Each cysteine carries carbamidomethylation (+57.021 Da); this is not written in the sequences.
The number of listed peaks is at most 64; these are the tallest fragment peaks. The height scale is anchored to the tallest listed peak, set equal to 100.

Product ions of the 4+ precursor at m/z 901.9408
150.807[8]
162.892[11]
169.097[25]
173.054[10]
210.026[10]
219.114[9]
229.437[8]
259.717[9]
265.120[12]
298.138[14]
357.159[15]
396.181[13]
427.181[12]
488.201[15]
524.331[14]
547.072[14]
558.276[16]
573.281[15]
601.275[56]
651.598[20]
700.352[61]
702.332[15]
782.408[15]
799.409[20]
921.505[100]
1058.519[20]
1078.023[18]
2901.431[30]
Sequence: CPVMLVVGDNAPAEEGVVECNSKLDPTNTTFLK
Confidence: low, 60%
Fragment assignments:
  921.51 y8
  357.16 b3
  488.20 b4
  601.28 b5
  700.35 b6
  799.41 b7
  169.10 int(AP)
  173.05 int(GD)
  298.14 int(PAE)
  427.18 int(PAEE)

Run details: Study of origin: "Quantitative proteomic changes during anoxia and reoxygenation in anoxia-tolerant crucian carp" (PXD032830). The sample: organism: Carassius carassius. Proteins were digested with trypsin. Recorded on Q Exactive.